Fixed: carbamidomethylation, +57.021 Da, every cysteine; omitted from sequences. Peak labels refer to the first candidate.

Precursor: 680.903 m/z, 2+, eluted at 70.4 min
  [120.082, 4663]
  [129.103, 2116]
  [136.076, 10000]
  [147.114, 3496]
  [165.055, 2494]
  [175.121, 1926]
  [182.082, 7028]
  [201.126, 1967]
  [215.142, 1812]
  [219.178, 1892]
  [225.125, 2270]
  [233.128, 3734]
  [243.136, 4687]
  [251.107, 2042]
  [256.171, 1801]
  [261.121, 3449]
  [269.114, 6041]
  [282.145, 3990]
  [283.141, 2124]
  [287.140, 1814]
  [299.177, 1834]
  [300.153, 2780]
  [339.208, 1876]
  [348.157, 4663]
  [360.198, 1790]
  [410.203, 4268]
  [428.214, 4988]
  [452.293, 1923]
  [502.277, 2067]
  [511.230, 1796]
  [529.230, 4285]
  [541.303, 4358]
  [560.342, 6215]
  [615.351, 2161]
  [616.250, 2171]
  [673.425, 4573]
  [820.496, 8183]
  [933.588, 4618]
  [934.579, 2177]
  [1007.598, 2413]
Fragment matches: 120.082 [imm F] | 129.103 [y1-H2O] | 147.114 [y1] | 201.126 [int. SI] | 215.142 [a2] | 225.125 [b2-H2O] | 243.136 [b2] | 282.145 [b3-H2O] | 300.153 [b3] | 410.203 [b4-H2O] | 428.214 [b4] | 541.303 [b5] | 560.342 [y6] | 673.425 [y7] | 820.496 [y8] | 933.588 [y9]
Sequence: [+27.9949]-LTGQLFLGGSIVK [0.90]
Elemental formula: C63H105N15O18
Calculated mass: 1359.7762 Da
Intensity explained: 47%
Protein match: Methanethiol oxidase (SELENBP1, Q13228)
Position in protein: 345-357
Taxon: Homo sapiens
Order taken from the database: L1-T2, G8-V12

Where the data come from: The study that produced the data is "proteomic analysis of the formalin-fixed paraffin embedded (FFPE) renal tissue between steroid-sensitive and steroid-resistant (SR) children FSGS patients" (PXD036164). Derived from Homo sapiens. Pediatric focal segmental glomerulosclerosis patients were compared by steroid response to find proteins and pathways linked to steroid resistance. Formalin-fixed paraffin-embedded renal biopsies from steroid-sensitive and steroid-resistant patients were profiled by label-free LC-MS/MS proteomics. Sample details: material: kidney biopsy, formalin-fixed paraffin-embedded; clinical group: focal segmental glomerulosclerosis (children). Cleavage enzyme: trypsin. Instrument used: Q Exactive HF. Fragmentation used: HCD.